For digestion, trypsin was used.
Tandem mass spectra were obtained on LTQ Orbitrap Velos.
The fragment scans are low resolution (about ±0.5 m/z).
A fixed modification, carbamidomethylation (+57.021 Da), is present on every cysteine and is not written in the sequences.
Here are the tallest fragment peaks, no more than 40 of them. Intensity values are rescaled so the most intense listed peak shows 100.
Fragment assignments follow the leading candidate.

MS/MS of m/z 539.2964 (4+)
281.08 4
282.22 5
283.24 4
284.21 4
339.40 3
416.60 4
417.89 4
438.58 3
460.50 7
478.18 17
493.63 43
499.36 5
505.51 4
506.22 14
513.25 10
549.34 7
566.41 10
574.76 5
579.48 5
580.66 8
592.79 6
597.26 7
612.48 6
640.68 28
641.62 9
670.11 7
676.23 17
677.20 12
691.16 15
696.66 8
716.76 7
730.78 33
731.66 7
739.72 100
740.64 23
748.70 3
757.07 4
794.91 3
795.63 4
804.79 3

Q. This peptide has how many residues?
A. Residues: 18.

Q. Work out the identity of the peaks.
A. 640.68 y11 2+; 691.16 y12 2+; 739.72 y13 2+; 493.63 y13 3+; 676.23 y17 3+; 549.34 b4

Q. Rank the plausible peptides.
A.
#1 KAYWQPTSCRPHLLLVGK (99%)

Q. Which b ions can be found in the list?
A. b4.

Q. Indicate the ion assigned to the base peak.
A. That peak, m/z 739.72, is y13 2+: the last 13 residues (PTSCRPHLLLVGK), charge 2+.

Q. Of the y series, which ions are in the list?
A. y11, y12, y13 and y17.

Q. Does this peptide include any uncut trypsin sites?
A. n = 1; after K1.